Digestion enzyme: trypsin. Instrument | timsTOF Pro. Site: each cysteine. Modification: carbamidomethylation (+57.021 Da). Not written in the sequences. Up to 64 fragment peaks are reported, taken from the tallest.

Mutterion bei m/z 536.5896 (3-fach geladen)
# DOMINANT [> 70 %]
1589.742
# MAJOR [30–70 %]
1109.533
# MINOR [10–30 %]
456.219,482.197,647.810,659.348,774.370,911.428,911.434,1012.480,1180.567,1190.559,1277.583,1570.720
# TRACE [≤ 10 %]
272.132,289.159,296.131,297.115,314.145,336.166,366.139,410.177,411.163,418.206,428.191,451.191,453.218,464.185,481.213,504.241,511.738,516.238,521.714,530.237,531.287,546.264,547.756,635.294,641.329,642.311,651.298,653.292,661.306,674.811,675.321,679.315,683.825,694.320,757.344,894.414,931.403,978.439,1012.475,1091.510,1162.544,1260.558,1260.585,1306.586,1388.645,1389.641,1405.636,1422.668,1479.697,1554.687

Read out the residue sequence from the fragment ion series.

With m/z 536.5896 and charge 3+, the precursor has a neutral mass of 1606.747 Da.

y series, read from the C-terminus, starting from water plus a proton (19.018):
y2 289.159: +270.141 = a gap that may be N + R (this step gives no order)
y3 418.206: +129.047 = E
y4 531.287: +113.081 = L/I
y5 659.348: +128.061 = Q
y6 774.370: +115.022 = D
y7 911.434: +137.064 = H
y8 1012.480: +101.046 = T
y9 1109.533: +97.053 = P
y10 1180.567: +71.034 = A
y? 1422.668: +242.101 = a gap that may be N + Q (this step gives no order)
y? 1479.697: +57.029 = G
Gap from the last y ion to MH+: 128.06 = Q

Reading from the N-terminal end, the b series starts at a proton (1.007):
b? 314.145: +313.138 = a gap, not read here
b? 428.191: +114.046 = N
b? 1190.559: +762.368 = a gap, not read here
MH+ - H2O - last b ion: 399.18 = a gap, not read here

Between the cleavages of b 314.145 and y 1422.668, by the precursor mass: 128.05 = a gap that may be Q, or A + G (this step gives no order)

Sequence with mass gaps: QG<128.05>NAPTHDQLE<270.141>. Leu and Ile weigh the same, so both are written L.

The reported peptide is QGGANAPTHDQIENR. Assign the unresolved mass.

The gap of 128.05 is GA, calculated 128.059.
The gap of 270.141 is NR, calculated 270.144.
Its calculated mass is 1606.745 Da, and the precursor gives 1606.747.

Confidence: near certain, 99%
Marked peaks: 289.159 is y2 +NR; 418.206 is y3 +E; 531.287 is y4 +I; 659.348 is y5 +Q; 774.370 is y6 +D; 911.434 is y7 +H; 456.219 is y7^2+; 1012.480 is y8 +T; 1109.533 is y9 +P; 1180.567 is y10 +A; 647.810 is y11^2+ +N; 1422.668 is y13 +GA; 1479.697 is y14 +G; 314.145 is b4; 428.191 is b5 +N; 1190.559 is b12; 272.132 is y2-NH3; 641.329 is y5-H2O; 642.311 is y5-NH3; 757.344 is y6-NH3; 894.414 is y7-NH3; 1091.510 is y9-H2O; 546.264 is y9-H2O^2+; 1162.544 is y10-H2O; 1277.583 is y11-NH3; 674.811 is y12-NH3^2+; 1405.636 is y13-NH3; 296.131 is b4-H2O; 297.115 is b4-NH3; 410.177 is b5-H2O; 411.163 is b5-NH3; 481.213 is b6-H2O; 482.197 is b6-NH3; 679.315 is b8-H2O; 931.403 is b10-H2O; 530.237 is b11-H2O^2+; 651.298 is b13-H2O^2+; 336.166 is PTH internal; 451.191 is PTHD internal